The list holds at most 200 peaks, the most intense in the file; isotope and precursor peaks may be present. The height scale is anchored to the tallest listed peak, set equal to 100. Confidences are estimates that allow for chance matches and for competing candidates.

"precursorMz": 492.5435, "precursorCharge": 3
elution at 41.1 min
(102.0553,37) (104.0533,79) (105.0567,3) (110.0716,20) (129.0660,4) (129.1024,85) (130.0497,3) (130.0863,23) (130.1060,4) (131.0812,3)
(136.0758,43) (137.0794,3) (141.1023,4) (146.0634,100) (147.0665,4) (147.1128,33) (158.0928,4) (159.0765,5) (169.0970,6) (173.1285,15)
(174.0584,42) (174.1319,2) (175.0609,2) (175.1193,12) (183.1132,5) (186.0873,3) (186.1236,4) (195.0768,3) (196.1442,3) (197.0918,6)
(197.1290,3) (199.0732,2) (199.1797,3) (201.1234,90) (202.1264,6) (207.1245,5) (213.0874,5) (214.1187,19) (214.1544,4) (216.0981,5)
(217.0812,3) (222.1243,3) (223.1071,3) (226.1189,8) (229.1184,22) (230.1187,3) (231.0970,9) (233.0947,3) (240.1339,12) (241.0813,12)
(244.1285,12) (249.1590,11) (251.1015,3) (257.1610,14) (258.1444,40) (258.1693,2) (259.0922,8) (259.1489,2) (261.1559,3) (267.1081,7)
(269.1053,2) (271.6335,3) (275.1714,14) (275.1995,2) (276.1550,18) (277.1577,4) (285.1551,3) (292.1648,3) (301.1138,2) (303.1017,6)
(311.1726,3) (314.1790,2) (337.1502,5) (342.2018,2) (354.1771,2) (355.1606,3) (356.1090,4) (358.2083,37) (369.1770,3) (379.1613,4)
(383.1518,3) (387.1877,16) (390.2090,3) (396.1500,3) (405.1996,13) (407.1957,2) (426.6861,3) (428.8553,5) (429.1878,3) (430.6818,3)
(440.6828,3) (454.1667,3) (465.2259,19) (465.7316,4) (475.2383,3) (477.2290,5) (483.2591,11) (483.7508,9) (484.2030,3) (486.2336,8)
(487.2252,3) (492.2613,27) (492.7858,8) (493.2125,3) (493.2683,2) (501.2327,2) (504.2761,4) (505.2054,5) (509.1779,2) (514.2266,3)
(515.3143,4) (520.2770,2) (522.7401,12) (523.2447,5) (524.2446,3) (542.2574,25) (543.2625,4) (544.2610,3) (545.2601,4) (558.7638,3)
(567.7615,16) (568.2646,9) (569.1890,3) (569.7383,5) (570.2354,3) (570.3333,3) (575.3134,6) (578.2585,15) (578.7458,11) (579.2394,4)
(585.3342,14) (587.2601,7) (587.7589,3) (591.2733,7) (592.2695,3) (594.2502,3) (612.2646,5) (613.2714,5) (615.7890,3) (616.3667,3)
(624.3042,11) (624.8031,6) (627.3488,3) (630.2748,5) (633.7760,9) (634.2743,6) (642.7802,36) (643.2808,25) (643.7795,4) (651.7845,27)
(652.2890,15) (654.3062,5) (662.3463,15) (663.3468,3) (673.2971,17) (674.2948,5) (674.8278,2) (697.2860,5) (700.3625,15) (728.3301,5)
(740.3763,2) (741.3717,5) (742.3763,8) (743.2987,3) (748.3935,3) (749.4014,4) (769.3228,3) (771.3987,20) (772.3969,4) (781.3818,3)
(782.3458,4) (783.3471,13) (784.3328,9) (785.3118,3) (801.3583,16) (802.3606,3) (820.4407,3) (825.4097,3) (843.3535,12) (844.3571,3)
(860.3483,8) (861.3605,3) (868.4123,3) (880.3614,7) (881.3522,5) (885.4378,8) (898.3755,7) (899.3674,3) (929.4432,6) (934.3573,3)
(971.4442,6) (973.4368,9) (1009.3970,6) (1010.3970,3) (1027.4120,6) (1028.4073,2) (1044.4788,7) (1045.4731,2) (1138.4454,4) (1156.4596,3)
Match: [+42.0106]-MEEDKQMHEEK [99%]
Formula: C59H94N16O24S2
Share of listed intensity explained: 50%
Backbone bonds with an ion: 10 of 10
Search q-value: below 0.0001
Observed mass: 1474.609 Da
Order not shown by the fragments: none
What each peak is: imm E (102.0553), imm M (104.0533), imm M isotope (105.0567), imm H (110.0716), y1-H2O (129.1024), y1-NH3 (130.0863), y1-H2O isotope (130.1060), a1 (146.0634), a1 isotope (147.0665), y1 (147.1128), b1 (174.0584), b1 isotope (175.0609), EE-CO internal (231.0970), EE-H2O internal (241.0813), DK internal (244.1285), KQ internal (257.1610), y2-H2O (258.1444), EE internal (259.0922), y2-H2O isotope (259.1489), HE internal (267.1081), MH internal (269.1053), y4 2+ (271.6335), y2 (276.1550), y2 isotope (277.1577), b2 (303.1017), y5 2+ (337.1502), y3-H2O (387.1877), HEE internal (396.1500), y3 (405.1996), y7 2+ (465.2259), y7 2+ isotope (465.7316), EDKQ internal (501.2327), y8-NH3 2+ (514.2266), y8 2+ (522.7401), y8 2+ isotope (523.2447), y4-H2O (524.2446), y4 (542.2574), y4 isotope (543.2625), y4 2nd isotope (544.2610), y9-H2O 2+ (578.2585), y9-NH3 2+ (578.7458), y9 2+ (587.2601), y9 2+ isotope (587.7589), y10-H2O 2+ (642.7802), y10-H2O 2+ isotope (643.2808), y10-H2O 2+ 2nd isotope (643.7795), y10 2+ (651.7845), y10 2+ isotope (652.2890), y5 (673.2971), y5 isotope (674.2948), y6-H2O (783.3471), y6-NH3 (784.3328), b6-H2O (785.3118), y6 (801.3583), y6 isotope (802.3606), y7 (929.4432), b7 (934.3573), y8 (1044.4788), y8 isotope (1045.4731)
Apparently also in the isolation window: DLLYKDHNSDQK, charge 3, m/z 492.58; its peaks: b2 (229.1184), y2 (275.1714), b3 (342.2018), y4 (477.2290), y5 (591.2733), y6 (728.3301), y7 (843.3535)

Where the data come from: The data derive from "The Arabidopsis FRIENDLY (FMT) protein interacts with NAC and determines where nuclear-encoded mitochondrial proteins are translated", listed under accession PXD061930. The biological material was derived from Arabidopsis thaliana. Peptides were produced with trypsin as the protease. Recorded on Q Exactive Plus.